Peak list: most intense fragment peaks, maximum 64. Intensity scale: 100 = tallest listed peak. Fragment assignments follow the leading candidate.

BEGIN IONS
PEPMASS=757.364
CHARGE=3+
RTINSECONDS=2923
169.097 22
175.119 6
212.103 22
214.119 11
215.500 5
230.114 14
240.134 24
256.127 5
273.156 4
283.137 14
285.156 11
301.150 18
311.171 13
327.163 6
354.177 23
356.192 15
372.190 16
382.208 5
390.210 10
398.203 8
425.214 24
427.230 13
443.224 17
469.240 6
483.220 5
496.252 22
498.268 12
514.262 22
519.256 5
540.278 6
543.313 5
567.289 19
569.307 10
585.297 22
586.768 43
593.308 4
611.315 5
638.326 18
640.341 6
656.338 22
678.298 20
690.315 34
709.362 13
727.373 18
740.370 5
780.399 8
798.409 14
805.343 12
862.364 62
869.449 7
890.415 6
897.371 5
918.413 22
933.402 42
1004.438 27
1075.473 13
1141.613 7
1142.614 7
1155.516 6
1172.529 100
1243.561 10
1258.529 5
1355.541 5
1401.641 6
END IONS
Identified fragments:
mz,ion
169.097,int AP
175.119,y1
212.103,b3-H2O
214.119,int AAA
230.114,b3
240.134,int APA
273.156,a4
283.137,b4-H2O
285.156,int AAAA
301.150,b4
311.171,int APAA
354.177,b5-H2O
372.190,b5
390.210,y4
425.214,b6-H2O
443.224,b6
483.220,int PAAAGD
496.252,b7-H2O
514.262,b7
519.256,y5
567.289,b8-H2O
585.297,b8
586.768,y13^2
638.326,b9-H2O
656.338,b9
690.315,y7
709.362,b10-H2O
727.373,b10
780.399,b11-H2O
798.409,b11
805.343,y8
862.364,y9
869.449,b12
933.402,y10
1004.438,y11
1075.473,y12
1172.529,y13
1243.561,y14
1401.641,y16
Proposed peptide: ASAAAAAAAAAAGTAPAAAGDGNESAGR
Certainty: very high, 99%
Calculated monoisotopic mass: 2269.0683 Da | Bonds covered: 21 of 27 | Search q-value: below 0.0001 | Precursor neutral mass: 2269.070 Da | Order not fixed by the main ion series: A1-A3, G13-T14, G22-N23, S25-G27

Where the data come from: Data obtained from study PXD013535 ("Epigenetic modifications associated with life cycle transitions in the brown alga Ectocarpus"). The sample was obtained from Ectocarpus siliculosus. Sample conditions: strain: Ec32; material: histones from isolated nuclei; extract: acid-extracted histones, SDS-PAGE gel band, protease digest. Cleaved with trypsin. Peptides were fragmented with HCD and the spectra were recorded on Q Exactive HF-X.